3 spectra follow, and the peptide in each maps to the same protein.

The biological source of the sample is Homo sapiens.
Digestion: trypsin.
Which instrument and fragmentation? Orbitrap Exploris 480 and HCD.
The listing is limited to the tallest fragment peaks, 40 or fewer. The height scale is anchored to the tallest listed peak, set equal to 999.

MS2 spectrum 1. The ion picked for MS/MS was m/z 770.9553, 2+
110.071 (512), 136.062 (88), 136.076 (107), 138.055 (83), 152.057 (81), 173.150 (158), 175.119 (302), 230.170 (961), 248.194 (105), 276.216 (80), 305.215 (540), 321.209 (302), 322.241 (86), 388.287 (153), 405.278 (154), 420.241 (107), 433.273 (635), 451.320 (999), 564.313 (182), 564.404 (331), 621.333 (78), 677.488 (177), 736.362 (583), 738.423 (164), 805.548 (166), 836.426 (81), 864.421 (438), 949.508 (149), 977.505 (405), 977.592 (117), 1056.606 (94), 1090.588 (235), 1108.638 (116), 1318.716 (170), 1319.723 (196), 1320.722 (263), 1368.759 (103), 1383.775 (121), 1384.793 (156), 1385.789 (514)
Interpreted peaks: 451.320 -> y1 | 564.404 -> y2 | 677.488 -> y3 | 805.548 -> y4 | 977.592 -> y6 | 1108.638 -> y7 | 433.273 -> b1 | 564.313 -> b2 | 621.333 -> b3 | 736.362 -> b4 | 864.421 -> b5 | 977.505 -> b6 | 1090.588 -> b7 | 405.278 -> a1 | 836.426 -> a5 | 949.508 -> a6 | 305.215 -> tag ion
Proposed sequence: [+304.2071]-QMGDQLIK[+304.2071] - almost certain

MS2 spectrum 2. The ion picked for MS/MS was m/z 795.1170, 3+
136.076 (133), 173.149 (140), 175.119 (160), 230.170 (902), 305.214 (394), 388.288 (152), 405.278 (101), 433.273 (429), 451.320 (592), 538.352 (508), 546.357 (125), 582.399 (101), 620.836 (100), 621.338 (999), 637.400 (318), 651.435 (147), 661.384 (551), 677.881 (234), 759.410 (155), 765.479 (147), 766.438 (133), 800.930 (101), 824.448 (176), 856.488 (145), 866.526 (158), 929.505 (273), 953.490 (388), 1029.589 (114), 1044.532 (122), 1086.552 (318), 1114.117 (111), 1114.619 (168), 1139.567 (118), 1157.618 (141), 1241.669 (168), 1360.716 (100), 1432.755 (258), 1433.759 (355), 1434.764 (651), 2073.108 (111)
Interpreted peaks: 451.320 -> y1 | 538.352 -> y2 | 651.435 -> y3 | 765.479 -> y4 | 866.526 -> y5 | 1029.589 -> y6 | 1241.669 -> b5 | 621.338 -> b5 2+ | 677.881 -> b6 2+ | 759.410 -> b7 2+ | 620.836 -> y8-NH3 2+ | 800.930 -> b8-H2O 2+ | 136.076 -> imm(Y) | 305.214 -> tag ion
Proposed sequence: [+304.2071]-K[+304.2071]MEEDIYTNLSK[+304.2071] - almost certain

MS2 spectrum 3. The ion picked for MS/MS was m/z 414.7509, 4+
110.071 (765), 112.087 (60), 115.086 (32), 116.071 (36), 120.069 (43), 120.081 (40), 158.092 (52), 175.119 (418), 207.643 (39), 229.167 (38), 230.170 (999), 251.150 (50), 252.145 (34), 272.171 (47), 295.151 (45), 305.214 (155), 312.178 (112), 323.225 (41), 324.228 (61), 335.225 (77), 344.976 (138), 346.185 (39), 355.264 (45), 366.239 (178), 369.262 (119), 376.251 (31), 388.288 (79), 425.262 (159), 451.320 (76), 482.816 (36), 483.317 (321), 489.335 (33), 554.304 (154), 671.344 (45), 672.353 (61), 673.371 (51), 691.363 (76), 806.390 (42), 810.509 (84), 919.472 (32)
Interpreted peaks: 175.119 -> y1 | 312.178 -> y2 | 425.262 -> y3 | 554.304 -> y4 | 691.363 -> y5 | 346.185 -> y5 2+ | 806.390 -> y6 | 919.472 -> y7 | 369.262 -> b1 2+ | 483.317 -> b3 2+ | 158.092 -> y1-NH3 | 295.151 -> y2-NH3 | 251.150 -> internal LH | 110.071 -> imm(H) | 112.087 -> imm(R-NH3) | 305.214 -> tag ion
Proposed sequence: [+304.2071]-K[+304.2071]IDHELHR - almost certain

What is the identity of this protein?
Nesprin-2 (SYNE2, Q8WXH0).